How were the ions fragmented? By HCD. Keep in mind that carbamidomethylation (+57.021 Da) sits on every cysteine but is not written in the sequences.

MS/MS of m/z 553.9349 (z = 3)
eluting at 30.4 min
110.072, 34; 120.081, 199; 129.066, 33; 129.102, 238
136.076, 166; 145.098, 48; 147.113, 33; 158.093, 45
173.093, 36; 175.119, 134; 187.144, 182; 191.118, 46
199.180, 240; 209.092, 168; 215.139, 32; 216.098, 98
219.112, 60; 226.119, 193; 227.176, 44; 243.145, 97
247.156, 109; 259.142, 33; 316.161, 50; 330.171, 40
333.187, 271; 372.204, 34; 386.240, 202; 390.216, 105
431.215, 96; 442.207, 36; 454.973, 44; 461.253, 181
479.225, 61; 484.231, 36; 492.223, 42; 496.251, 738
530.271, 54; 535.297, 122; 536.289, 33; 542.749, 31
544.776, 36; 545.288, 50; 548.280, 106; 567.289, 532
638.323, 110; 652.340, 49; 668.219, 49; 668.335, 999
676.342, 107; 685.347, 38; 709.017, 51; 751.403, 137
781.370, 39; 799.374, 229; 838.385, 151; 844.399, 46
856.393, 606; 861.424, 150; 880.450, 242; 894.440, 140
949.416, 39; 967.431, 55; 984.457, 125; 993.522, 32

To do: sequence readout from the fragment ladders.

Precursor record: m/z 553.9349 | charge 3+ | neutral mass 1658.783 Da.

y series, read from the C-terminus, beginning at water plus a proton (19.018):
y1 175.119: +156.101 = R
y3 333.187: +158.068 = a gap that fits A + S, or G + T (order open)
y4 496.251: +163.064 = Y
y5 567.289: +71.038 = A
y6 668.335: +101.046 = T
y7 799.374: +131.039 = M
y8 856.393: +57.019 = G
y9 984.457: +128.064 = Q
Beyond the last y ion, up to the whole peptide (MH+): 675.33 = residues left unassigned

From the N-terminus, the b series, with one proton (1.007) as its origin:
b2 243.145: +242.138 = a gap that fits E + L/I, or K + N (order open)
b3 390.216: +147.071 = F
b4 461.253: +71.037 = A
b5 548.280: +87.027 = S
b6 676.342: +128.062 = Q
b8 861.424: +185.082 = a gap that fits A + N, or G + Q (order open)

From these steps alone: [242.138]FASQQGMTAY[158.068]R.

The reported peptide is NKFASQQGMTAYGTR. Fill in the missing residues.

NK weighs 242.138, for the gap of 242.138.
GT weighs 158.069, for the gap of 158.068.
Calculated mass 1658.783 Da; observed 1658.783 Da.

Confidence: 0.99
Ions assigned: 120.081 [Imm-F] | 136.076 [Imm-Y] | 145.098 [int. TA-28] | 158.093 [y1-17] | 173.093 [int. TA] | 175.119 [y1] | 191.118 [int. FA-28] | 216.098 [int. SQ] | 219.112 [int. FA] | 226.119 [b2-17] | 243.145 [b2] | 259.142 [y2-17] | 316.161 [y3-17] | 333.187 [y3] | 372.204 [b3-18] | 390.216 [b3] | 431.215 [b8^2+] | 461.253 [b4] | 479.225 [y4-17] | 496.251 [y4] | 530.271 [b5-18] | 548.280 [b5] | 567.289 [y5] | 668.335 [y6] | 676.342 [b6] | 781.370 [y7-18] | 799.374 [y7] | 838.385 [y8-18] | 844.399 [b8-17] | 856.393 [y8] | 861.424 [b8] | 967.431 [y9-17] | 984.457 [y9]